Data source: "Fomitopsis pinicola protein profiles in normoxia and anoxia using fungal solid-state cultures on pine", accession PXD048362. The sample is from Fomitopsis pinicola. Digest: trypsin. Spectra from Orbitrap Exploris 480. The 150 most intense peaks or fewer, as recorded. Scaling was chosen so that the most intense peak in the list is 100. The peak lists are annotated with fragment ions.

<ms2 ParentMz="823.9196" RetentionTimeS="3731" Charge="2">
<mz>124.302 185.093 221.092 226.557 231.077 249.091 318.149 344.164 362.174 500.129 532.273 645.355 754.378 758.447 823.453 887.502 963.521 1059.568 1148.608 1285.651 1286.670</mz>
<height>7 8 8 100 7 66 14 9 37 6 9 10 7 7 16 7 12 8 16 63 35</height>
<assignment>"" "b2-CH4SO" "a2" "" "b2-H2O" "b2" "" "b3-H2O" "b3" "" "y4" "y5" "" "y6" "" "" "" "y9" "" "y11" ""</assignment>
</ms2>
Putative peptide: M[+15.9949]TLPETAELLEQQK, probable, 90%
Theoretical neutral mass: 1645.8233 Da | Backbone bonds with an ion: 6 of 13 | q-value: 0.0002 | From protein: Beta-xylanase (FOMPIDRAFT_114031, S8EHI0) | Protein positions: 256-269 | Order not fixed by the main ion series: M1-T2, P4-E5, T6-E8, E11-K14